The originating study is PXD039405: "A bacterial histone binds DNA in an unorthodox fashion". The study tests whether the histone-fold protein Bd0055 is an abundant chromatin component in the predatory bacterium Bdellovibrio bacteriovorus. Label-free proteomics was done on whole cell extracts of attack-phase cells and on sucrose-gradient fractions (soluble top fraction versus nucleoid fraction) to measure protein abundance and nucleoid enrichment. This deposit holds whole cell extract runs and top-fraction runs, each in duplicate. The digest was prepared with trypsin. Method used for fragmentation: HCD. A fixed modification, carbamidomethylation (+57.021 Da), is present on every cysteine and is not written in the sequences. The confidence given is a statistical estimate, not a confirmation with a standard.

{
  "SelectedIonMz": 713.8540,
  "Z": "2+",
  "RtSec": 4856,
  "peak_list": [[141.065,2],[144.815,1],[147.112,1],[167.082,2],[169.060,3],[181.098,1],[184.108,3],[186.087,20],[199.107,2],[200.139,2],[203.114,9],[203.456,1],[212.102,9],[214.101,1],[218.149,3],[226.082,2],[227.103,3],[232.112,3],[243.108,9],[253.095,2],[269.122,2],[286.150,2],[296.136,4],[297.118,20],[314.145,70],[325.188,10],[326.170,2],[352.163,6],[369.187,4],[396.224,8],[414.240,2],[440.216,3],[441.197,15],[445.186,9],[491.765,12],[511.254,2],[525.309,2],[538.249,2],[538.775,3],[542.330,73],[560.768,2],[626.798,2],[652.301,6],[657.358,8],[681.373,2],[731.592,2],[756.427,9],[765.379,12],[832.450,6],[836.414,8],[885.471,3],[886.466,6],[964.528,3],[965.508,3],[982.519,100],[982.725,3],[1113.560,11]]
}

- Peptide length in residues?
  The peptide is 13 residues long.

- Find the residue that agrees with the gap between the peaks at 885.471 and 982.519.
  The gap is 97.048, which matches proline (P), residue mass 97.053.

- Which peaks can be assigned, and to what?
  147.112 y1+ | 218.149 y2+ | 542.330 y5+ | 657.358 y6+ | 756.427 y7+ | 885.471 y8+ | 982.519 y9+ | 491.765 y9++ | 1113.560 y10+ | 186.087 b2+ | 314.145 b3+ | 445.186 b4+ | 200.139 y2-H2O+ | 525.309 y5-NH3+ | 169.060 b2-NH3+ | 296.136 b3-H2O+ | 297.118 b3-NH3+ | 286.150 a3+ | 184.108 internal-PN-CO | 199.107 internal-PE-CO | 212.102 internal-PN | 227.103 internal-PE | 243.108 internal-NQ | 325.188 internal-PNL | 326.170 internal-PEV | 396.224 internal-PNLA | 440.216 internal-DPNL | 441.197 internal-PEVD | 538.249 internal-PEVDP

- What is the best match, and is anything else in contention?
  ANQMPEVDPNLAK (0.99)

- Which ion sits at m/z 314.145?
  The identity of the m/z 314.145 peak is b3+: the first 3 residues (ANQ), charge 1+.

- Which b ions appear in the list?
  b2, b3 and b4.